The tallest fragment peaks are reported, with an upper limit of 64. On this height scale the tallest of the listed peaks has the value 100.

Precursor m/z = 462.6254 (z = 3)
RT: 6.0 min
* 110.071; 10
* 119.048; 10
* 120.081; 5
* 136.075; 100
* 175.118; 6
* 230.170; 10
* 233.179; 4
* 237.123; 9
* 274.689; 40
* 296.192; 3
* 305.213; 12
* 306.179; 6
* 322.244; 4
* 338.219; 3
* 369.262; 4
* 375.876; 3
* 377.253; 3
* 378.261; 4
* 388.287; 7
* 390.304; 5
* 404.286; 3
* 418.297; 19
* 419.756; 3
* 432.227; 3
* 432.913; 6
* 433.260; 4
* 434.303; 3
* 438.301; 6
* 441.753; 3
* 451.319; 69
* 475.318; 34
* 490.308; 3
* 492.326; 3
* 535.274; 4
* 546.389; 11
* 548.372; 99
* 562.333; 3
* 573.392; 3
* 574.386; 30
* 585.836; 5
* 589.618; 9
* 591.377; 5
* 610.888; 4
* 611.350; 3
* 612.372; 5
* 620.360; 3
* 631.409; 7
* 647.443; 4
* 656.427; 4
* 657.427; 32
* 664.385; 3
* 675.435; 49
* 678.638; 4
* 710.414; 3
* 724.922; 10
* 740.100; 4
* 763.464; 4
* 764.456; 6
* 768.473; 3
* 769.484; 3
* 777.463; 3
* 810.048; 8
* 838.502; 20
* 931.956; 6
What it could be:
1) [+304.2071]-LGVTYPK[+304.2071] (confidence 99%)
Monoisotopic mass: 1384.8575 Da | Intensity explained: 69% | Bonds covered: 6 of 6 | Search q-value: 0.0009 | Organism: Homo sapiens | Observed mass: 1384.854 Da
Peak identities: imm Y = 136.08, y2++ = 274.69, cleaved tag = 305.21, a1 = 390.30, b1 = 418.30, y1 = 451.32, b2 = 475.32, a3 = 546.39, y2 = 548.37, b3 = 574.39, a4 = 647.44, b4-H2O = 657.43, b4 = 675.44, b5 = 838.50

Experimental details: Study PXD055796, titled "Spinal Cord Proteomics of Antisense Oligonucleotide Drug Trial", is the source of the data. Sample origin: Homo sapiens. Sample details: run type: fraction series; material: spinal cord tissue; extract: high-pH reversed-phase peptide fraction; fraction: 25. Proteins were cut into peptides with trypsin. Peptides were fragmented with HCD and the spectra were recorded on Orbitrap Astral.